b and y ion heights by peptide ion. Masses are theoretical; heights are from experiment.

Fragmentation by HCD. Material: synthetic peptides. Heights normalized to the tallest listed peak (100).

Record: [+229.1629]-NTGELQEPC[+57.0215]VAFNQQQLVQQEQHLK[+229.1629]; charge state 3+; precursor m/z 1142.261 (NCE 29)
313.713	2 "y3 2+"
344.213	5 "b1"
376.276	27 "y1"
445.261	3 "b2"
489.360	18 "y2"
502.282	2 "b3"
506.293	2 "y6 2+"
570.322	5 "y7 2+"
619.856	6 "y8 2+"
626.419	20 "y3"
631.325	17 "b4"
676.398	7 "y9 2+"
740.428	3 "y10 2+"
744.409	18 "b5"
754.477	11 "y4"
804.457	3 "y11 2+"
868.486	3 "y12 2+"
872.468	30 "b6"
883.520	15 "y5"
925.508	5 "y13 2+"
999.042	5 "y14 2+"
1001.510	100 "b7"
1011.578	19 "y6"
1034.561	3 "y15 2+"
1084.095	2 "y16 2+"
1098.563	3 "b8"
1139.637	30 "y7"
1212.636	12 "y18 2+"
1238.705	28 "y8"
1258.594	13 "b9"
1277.158	2 "y19 2+"
1351.790	15 "y9"
1357.662	23 "b10"
1428.699	23 "b11"
1468.712	3 "b23 2+"
1479.848	10 "y10"
1525.254	2 "b24 2+"
1575.767	12 "b12"
1607.907	5 "y11"
1689.810	7 "b13"
1735.965	3 "y12"
1817.869	3 "b14"
1850.008	4 "y13"
1945.927	3 "b15"
1997.077	2 "y14"

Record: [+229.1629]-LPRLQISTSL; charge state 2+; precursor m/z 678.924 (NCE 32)
219.134	50 "y2"
343.254	100 "b1"
519.337	25 "b7 2+"
569.861	50 "b8 2+"
613.377	100 "b9 2+"
1014.594	75 "y9"

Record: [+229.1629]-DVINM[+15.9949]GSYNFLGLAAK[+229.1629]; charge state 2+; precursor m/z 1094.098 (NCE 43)
345.197	100 "b1"
376.276	32 "y1"
444.266	59 "b2"
447.313	25 "y2"
518.350	21 "y3"
557.350	28 "b3"
631.434	6 "y4"
671.393	20 "b4"
688.456	16 "y5"
801.540	6 "y6"
948.608	3 "y7"
1062.651	2 "y8"

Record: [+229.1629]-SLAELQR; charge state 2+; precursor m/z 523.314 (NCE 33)
175.119	100 "y1"
303.178	5 "y2"
317.202	22 "b1"
416.262	44 "y3"
430.286	16 "b2"
501.323	30 "b3"
545.304	6 "y4"
616.341	11 "y5"
630.366	87 "b4"
729.425	12 "y6"
743.450	36 "b5"
871.509	22 "b6"

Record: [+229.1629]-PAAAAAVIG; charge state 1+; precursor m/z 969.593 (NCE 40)
398.260	37 "b2"
469.297	51 "b3"
540.334	60 "b4"
611.371	82 "b5"
682.409	100 "b6"
781.477	53 "b7"
894.561	11 "b8"

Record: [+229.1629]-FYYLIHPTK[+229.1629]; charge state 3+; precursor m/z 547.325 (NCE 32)
287.692	27 "y3 2+"
356.221	14 "y4 2+"
376.276	15 "y1"
477.323	14 "y2"
533.800	11 "b6 2+"
540.302	5 "b2"
574.376	100 "y3"
703.365	20 "b3"
711.435	6 "y4"
816.449	49 "b4"
929.533	60 "b5"
1066.592	4 "b6"

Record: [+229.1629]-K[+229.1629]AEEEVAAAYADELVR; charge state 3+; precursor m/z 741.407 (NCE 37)
175.119	26 "y1"
274.187	3 "y2"
294.218	5 "b1 2+"
329.736	4 "b2 2+"
387.271	11 "y3"
394.258	18 "b3 2+"
458.779	27 "b4 2+"
516.314	40 "y4"
523.300	100 "b5 2+"
572.834	53 "b6 2+"
587.428	3 "b1"
608.353	61 "b7 2+"
631.341	8 "y5"
643.871	46 "b8 2+"
658.465	1 "b2"
679.390	33 "b9 2+"
702.378	14 "y6"
760.922	5 "b10 2+"
787.508	2 "b3"
796.440	2 "b11 2+"
853.954	10 "b12 2+"
865.441	16 "y7"
916.550	4 "b4"
918.475	4 "b13 2+"
936.479	17 "y8"
1007.516	19 "y9"
1024.551	2 "b15 2+"
1045.593	9 "b5"
1078.553	21 "y10"
1144.661	3 "b6"
1177.621	6 "y11"
1215.698	3 "b7"
1286.736	2 "b8"
1306.664	3 "y12"
1357.773	2 "b9"
1435.706	3 "y13"
1564.749	1 "y14"
1635.786	2 "y15"

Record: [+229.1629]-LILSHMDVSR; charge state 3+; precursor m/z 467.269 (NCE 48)
175.119	30 "y1"
262.151	8 "y2"
343.254	100 "b1"
361.219	35 "y3"
372.677	2 "y6 2+"
456.338	62 "b2"
476.246	13 "y4"
569.422	19 "b3"
607.287	13 "y5"
656.454	8 "b4"
744.346	1 "y6"
831.378	2 "y7"

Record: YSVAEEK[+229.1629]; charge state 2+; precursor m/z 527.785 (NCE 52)
251.103	49 "b2"
376.276	100 "y1"
505.318	65 "y2"
634.361	28 "y3"
705.398	33 "y4"
804.466	2 "y5"

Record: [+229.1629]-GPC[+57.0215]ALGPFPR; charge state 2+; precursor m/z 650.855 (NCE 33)
175.119	38 "y1"
272.172	56 "y2"
287.192	100 "b1"
384.244	4 "b2"
419.240	4 "y3"
507.763	16 "y9 2+"
516.293	27 "y4"
544.275	20 "b3"
573.314	38 "y5"
615.312	71 "b4"
686.398	20 "y6"
728.396	69 "b5"
757.436	16 "y7"
785.418	96 "b6"
882.471	4 "b7"
917.466	4 "y8"
1014.519	40 "y9"
1029.539	58 "b8"

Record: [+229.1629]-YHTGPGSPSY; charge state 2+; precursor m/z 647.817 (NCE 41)
182.081	21 "y1"
269.113	19 "y2"
366.166	21 "y3"
393.234	37 "b1"
421.722	8 "b6 2+"
453.198	2 "y4"
465.238	2 "b7 2+"
530.292	45 "b2"
631.340	100 "b3"
664.294	2 "y7"
688.362	41 "b4"
785.414	3 "b5"
842.436	13 "b6"
929.468	4 "b7"

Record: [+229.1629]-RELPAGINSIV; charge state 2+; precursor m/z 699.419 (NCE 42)
118.086	2 "y1"
231.170	8 "y2"
386.271	11 "b1"
398.748	11 "b5 2+"
427.258	54 "b6 2+"
483.800	36 "b7 2+"
515.314	12 "b2"
540.822	100 "b8 2+"
584.338	20 "b9 2+"
628.398	8 "b3"
796.488	4 "b5"
853.509	32 "b6"
966.593	9 "b7"
1080.636	6 "b8"
1167.668	4 "b9"

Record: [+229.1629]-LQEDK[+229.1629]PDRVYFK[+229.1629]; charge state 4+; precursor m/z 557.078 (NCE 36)
343.254	11 "b1"
376.276	23 "y1"
471.292	52 "y5 2+"
480.945	18 "b8 3+"
504.310	100 "y8 3+"
513.968	2 "b9 3+"
523.344	34 "y2"
528.806	2 "y6 2+"
536.824	41 "b5 2+"
542.652	12 "y9 3+"
568.322	4 "b10 3+"
577.332	14 "y7 2+"
585.350	2 "b6 2+"
585.666	2 "y10 3+"
600.355	9 "b3"
617.345	4 "b11 3+"
628.352	14 "y11 3+"
642.864	45 "b7 2+"
686.407	25 "y3"
715.382	64 "b4"
755.961	4 "y8 2+"
785.476	16 "y4"
925.514	2 "b11 2+"